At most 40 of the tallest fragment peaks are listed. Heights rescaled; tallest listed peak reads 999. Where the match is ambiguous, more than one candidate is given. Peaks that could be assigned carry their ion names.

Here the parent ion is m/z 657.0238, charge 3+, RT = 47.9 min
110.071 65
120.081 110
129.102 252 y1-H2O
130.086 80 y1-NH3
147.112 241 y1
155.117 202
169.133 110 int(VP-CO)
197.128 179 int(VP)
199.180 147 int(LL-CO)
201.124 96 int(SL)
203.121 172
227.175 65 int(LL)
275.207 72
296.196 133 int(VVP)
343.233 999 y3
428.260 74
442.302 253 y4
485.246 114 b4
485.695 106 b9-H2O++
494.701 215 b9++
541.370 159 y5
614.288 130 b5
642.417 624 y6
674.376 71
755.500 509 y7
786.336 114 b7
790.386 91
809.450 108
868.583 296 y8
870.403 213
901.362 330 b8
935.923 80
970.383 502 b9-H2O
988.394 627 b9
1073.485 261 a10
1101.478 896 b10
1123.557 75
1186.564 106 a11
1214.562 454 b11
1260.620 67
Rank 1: RAEQEGDDSLLITVVPVK (confidence 0.99)
Elemental formula: C85H145N23O30
Calculated mass: 1968.0528 Da
Intensity explained: 85%
Bond coverage: 12 of 17
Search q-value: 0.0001
From protein: Isoform 2 of Nexilin (NEXN, Q0ZGT2-2)
Position in protein: 146-163
Protein's organism: Homo sapiens
Order not shown by the fragments: R1-Q4, G6-D7, P16-V17

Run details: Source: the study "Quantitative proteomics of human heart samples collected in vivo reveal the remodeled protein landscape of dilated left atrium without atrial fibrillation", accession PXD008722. Source organism: Homo sapiens. The sample: material: right atrium biopsy; clinical group: mitral valve regurgitation; fraction: 9. Peptides were produced with trypsin as the protease. The mass spectrometer used was Q Exactive, with HCD as the fragmentation method.